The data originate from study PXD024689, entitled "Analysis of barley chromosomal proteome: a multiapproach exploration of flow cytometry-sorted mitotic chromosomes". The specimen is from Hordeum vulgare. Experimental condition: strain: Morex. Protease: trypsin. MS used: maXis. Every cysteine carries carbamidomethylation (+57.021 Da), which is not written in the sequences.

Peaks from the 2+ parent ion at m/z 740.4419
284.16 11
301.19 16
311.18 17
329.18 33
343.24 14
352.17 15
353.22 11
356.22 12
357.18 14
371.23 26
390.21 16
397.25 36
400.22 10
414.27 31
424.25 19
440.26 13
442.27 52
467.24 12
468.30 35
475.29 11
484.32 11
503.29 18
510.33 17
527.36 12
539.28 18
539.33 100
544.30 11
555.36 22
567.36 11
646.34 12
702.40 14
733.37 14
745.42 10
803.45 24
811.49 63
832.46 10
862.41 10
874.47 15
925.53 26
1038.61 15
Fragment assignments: {"y3 +HLK": 397.25, "y4 +A": 468.30, "y5 +V": 567.36, "y7 +PF": 811.49, "y8 +N": 925.53, "y9 +L": 1038.61, "b4": 329.18, "b5 +L": 442.27, "b6 +L": 555.36, "b4-H2O": 311.18, "b5-H2O": 424.25, "a4": 301.19, "a5": 414.27, "a6": 527.36, "internal SGLL": 371.23}
Candidate: IASGLLNPFVAHLK (prob. 99%)
Modified residues: none
Precursor mass error: +5.6 ppm
Bonds covered: 7 of 13
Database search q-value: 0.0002
Residues whose order the peaks leave open: I1-G4, P8-F9, H12-K14